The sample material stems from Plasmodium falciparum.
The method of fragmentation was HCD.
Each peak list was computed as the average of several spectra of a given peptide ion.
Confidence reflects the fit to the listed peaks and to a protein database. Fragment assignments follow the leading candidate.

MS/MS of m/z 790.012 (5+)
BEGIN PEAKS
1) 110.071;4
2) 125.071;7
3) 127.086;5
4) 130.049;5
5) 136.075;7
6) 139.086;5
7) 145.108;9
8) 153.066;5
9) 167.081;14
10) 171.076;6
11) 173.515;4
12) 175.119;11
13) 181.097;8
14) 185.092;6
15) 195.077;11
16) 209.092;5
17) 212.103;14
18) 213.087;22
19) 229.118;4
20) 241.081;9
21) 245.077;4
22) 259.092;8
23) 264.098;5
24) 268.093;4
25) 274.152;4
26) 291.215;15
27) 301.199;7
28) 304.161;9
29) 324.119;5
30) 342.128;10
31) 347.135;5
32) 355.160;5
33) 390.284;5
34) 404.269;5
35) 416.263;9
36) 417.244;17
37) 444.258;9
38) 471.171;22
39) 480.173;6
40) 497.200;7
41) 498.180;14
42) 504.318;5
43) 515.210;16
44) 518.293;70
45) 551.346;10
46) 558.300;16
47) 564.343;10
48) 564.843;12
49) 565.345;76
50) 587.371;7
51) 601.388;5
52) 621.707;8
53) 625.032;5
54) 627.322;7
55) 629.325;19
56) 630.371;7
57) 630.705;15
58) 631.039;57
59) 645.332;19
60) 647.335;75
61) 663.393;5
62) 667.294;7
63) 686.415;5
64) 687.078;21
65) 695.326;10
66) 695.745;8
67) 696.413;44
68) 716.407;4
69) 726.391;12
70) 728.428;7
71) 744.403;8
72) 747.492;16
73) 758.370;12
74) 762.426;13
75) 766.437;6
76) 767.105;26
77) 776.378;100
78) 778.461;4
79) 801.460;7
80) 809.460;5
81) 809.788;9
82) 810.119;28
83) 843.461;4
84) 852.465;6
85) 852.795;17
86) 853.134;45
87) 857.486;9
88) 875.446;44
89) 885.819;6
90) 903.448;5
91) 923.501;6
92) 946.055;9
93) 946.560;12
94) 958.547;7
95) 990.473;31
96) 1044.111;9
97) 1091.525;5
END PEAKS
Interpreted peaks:
175.119 y1 +R
304.161 y2 +E
417.244 y3 +L
518.293 y4 +T
647.335 y5 +E
776.378 y6 +E
875.446 y7 +V
990.473 y8 +D
1091.525 y9 +T
695.326 y12(2+) +PNS
274.152 b1 +[+144.1021]-E
444.258 b3 +GL
558.300 b4 +N
645.332 b5 +S
744.403 b6 +V
857.486 b7 +I
565.345 b8(2+) +K[+144.1021]
728.428 b11(2+) +PTQ
946.055 b13(2+) +YK[+144.1021]
631.039 b13(3+)
663.393 b14(3+) +P
1044.111 b15(2+) +V
696.413 b15(3+)
767.105 b17(3+) +PD
810.119 b18(3+) +E
853.134 b19(3+) +E
923.501 b21(3+) +PN
629.325 y5-H2O
758.370 y6-H2O
627.322 b5-H2O
726.391 b6-H2O
416.263 a3
716.407 a6
185.092 internal PD-CO
212.103 internal PN
213.087 internal PD
229.118 internal VE
241.081 internal EE-H2O
245.077 internal DE
259.092 internal EE
324.119 internal PDE-H2O
342.128 internal PDE
471.171 internal PDEE
515.210 internal PNSTD
667.294 internal PVPDEE
762.426 internal PTQYK[+144.1021]
136.075 imm. Y
145.108 whole tag
946.560 b13(2+) M+1
Best hit: [+144.1021]-EGLNSVIK[+144.1021]PTQYK[+144.1021]PVPDEEPNSTDVEETLER 0.99
Modifications: an iTRAQ 4-plex tag on the N-terminus, an iTRAQ 4-plex tag on K8 and an iTRAQ 4-plex tag on K13
Formula: C163[13C]9H277N42[15N]3O60
Matched intensity: 73%
Residues whose order the peaks leave open: G2-L3, P9-Q11, Y12-K13, P16-D17, P20-N21